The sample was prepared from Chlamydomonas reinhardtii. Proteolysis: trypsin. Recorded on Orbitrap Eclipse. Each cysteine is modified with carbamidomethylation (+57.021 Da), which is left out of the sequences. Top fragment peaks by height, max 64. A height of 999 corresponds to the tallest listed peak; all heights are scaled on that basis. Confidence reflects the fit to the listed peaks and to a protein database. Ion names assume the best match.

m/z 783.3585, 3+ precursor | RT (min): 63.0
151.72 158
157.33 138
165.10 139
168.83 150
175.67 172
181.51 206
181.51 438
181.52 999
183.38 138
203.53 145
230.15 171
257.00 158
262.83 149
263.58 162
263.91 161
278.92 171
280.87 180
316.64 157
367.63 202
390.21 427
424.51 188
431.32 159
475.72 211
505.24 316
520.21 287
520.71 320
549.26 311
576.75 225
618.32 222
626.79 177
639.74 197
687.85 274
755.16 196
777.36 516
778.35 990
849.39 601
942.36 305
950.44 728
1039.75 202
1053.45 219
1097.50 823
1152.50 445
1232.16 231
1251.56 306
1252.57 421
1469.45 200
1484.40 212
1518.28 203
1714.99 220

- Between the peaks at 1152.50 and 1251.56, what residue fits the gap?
  The spacing comes out at 99.06. That corresponds to valine (V), residue mass 99.07.

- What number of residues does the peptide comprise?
  It has 20 residues.

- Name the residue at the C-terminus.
  Arginine, R.

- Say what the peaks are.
  390.21 y4, 505.24 y5, 618.32 y6, 778.35 y7, 849.39 y8, 950.44 y9, 475.72 y9^2, 1097.50 y10, 549.26 y10^2, 942.36 b7, 520.21 b8^2, 1152.50 b9, 576.75 b9^2, 1251.56 b10, 777.36 precursor-H2O^3, 520.71 b8^2 13C, 1252.57 b10 13C

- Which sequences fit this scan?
  - MCWHPTEPLVFTACLDGASR (99%)

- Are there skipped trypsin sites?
  There are none.

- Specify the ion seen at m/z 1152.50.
  m/z 1152.50 is assigned as b9, that is, the first 9 residues (MCWHPTEPL), charge 1+.